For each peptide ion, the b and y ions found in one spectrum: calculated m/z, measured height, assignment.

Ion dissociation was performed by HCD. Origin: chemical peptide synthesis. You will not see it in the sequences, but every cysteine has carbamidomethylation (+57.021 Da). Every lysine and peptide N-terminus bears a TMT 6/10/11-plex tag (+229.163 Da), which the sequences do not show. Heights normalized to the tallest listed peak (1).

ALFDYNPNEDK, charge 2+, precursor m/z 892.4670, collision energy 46
301.207 / 1.000 [b1+], 676.387 / 0.530 [b4+], 414.291 / 0.360 [b2+]
376.276 / 0.330 [y1+], 561.360 / 0.110 [b3+], 491.303 / 0.070 [y2+]
831.441 / 0.060 [y5+], 620.345 / 0.040 [y3+], 839.450 / 0.030 [b5+]
734.388 / 0.020 [y4+], 953.493 / 0.020 [b6+]

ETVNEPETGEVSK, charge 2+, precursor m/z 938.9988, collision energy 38
359.213 / 1.000 [b1+], 460.260 / 0.920 [b2+], 463.308 / 0.820 [y2+]
802.414 / 0.720 [b5+], 1075.583 / 0.690 [y8+], 376.276 / 0.600 [y1+]
673.372 / 0.560 [b4+], 559.329 / 0.480 [b3+], 562.376 / 0.390 [y3+]
748.440 / 0.230 [y5+], 849.488 / 0.230 [y6+], 1318.669 / 0.110 [y10+]
1028.510 / 0.090 [b7+], 691.419 / 0.080 [y4+], 1204.626 / 0.080 [y9+]
1315.621 / 0.070 [b10+], 978.531 / 0.050 [y7+], 538.295 / 0.040 [y8++]
899.467 / 0.040 [b6+], 1129.557 / 0.040 [b8+], 1417.737 / 0.030 [y11+]
1414.690 / 0.020 [b11+], 1518.785 / 0.020 [y12+], 1501.722 / 0.010 [b12+]

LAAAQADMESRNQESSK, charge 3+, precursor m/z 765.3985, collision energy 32
712.854 / 1.000 [y10++], 343.254 / 0.847 [b1+], 870.488 / 0.837 [b7+]
485.328 / 0.755 [b3+], 414.291 / 0.735 [b2+], 582.812 / 0.673 [y8++]
550.340 / 0.561 [y3+], 556.366 / 0.521 [b4+], 376.276 / 0.510 [y1+]
976.471 / 0.428 [y16++], 684.424 / 0.408 [b5+], 679.382 / 0.275 [y4+]
921.484 / 0.275 [y6+], 463.308 / 0.255 [y2+], 905.434 / 0.224 [y14++]
940.952 / 0.204 [y15++], 1130.571 / 0.194 [b9+], 755.461 / 0.184 [b6+]
1001.529 / 0.163 [b8+], 687.356 / 0.112 [b11++], 869.915 / 0.112 [y13++]
805.886 / 0.092 [y12++], 1373.704 / 0.092 [b11+], 1164.617 / 0.071 [y8+]
770.367 / 0.061 [y11++], 1217.603 / 0.061 [b10+], 872.928 / 0.051 [b14++]
959.960 / 0.051 [b16++], 1610.764 / 0.041 [y12+], 1738.823 / 0.041 [y13+]
539.296 / 0.031 [y7++], 647.333 / 0.031 [y9++], 916.444 / 0.031 [b15++]
1293.660 / 0.031 [y9+]

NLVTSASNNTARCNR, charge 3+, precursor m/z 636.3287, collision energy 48
457.297 / 1.000 [b2+], 344.213 / 0.820 [b1+], 556.366 / 0.450 [b3+]
175.119 / 0.380 [y1+], 449.193 / 0.190 [y3+], 657.413 / 0.180 [b4+]
744.445 / 0.130 [b5+], 289.162 / 0.090 [y2+], 338.669 / 0.040 [y5++]
676.310 / 0.040 [y12++], 725.844 / 0.040 [y13++], 815.482 / 0.040 [b6+]
446.214 / 0.030 [y7++], 582.270 / 0.020 [y10++], 625.786 / 0.020 [y11++]
782.386 / 0.020 [y14++], 902.514 / 0.020 [b7+], 866.934 / 0.010 [b14++]

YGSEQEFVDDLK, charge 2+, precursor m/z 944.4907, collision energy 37
489.360 / 1.000 [y2+], 376.276 / 0.680 [y1+], 604.387 / 0.500 [y3+]
923.431 / 0.500 [b6+], 1399.621 / 0.380 [b10+], 666.330 / 0.370 [b4+]
393.234 / 0.300 [b1+], 794.388 / 0.290 [b5+], 1070.499 / 0.290 [b7+]
1284.595 / 0.240 [b9+], 719.414 / 0.230 [y4+], 537.287 / 0.200 [b3+]
450.255 / 0.180 [b2+], 965.551 / 0.170 [y6+], 818.482 / 0.120 [y5+]
1094.593 / 0.120 [y7+], 1169.568 / 0.100 [b8+], 1495.748 / 0.100 [y11+]
1222.652 / 0.050 [y8+]

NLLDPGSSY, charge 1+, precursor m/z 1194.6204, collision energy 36
685.408 / 1.000 [b4+], 344.213 / 0.780 [b1+], 457.297 / 0.660 [b2+]
570.381 / 0.290 [b3+], 510.219 / 0.060 [y5+], 269.113 / 0.020 [y2+]
839.482 / 0.020 [b6+], 182.081 / 0.010 [y1+]

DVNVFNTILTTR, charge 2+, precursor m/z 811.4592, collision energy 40
345.197 / 1.000 [b1+], 558.308 / 0.730 [b3+], 657.377 / 0.600 [b4+]
175.119 / 0.390 [y1+], 804.445 / 0.360 [b5+], 444.266 / 0.300 [b2+]
1277.721 / 0.220 [y11+], 918.488 / 0.210 [b6+], 1019.536 / 0.200 [b7+]
965.541 / 0.180 [y8+], 490.298 / 0.140 [y4+], 276.167 / 0.110 [y2+]
1178.653 / 0.100 [y10+], 377.214 / 0.090 [y3+], 1064.610 / 0.080 [y9+]
603.382 / 0.070 [y5+], 1132.620 / 0.070 [b8+], 704.430 / 0.060 [y6+]
818.473 / 0.060 [y7+]

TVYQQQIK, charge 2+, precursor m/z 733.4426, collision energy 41
331.218 / 1.000 [b1+], 376.276 / 0.970 [y1+], 430.286 / 0.840 [b2+]
593.350 / 0.520 [b3+], 721.408 / 0.460 [b4+], 489.360 / 0.420 [y2+]
849.467 / 0.370 [b5+], 977.525 / 0.330 [b6+], 617.418 / 0.310 [y3+]
745.477 / 0.250 [y4+], 1036.599 / 0.180 [y6+], 873.536 / 0.160 [y5+]
1090.609 / 0.110 [b7+], 1135.667 / 0.080 [y7+]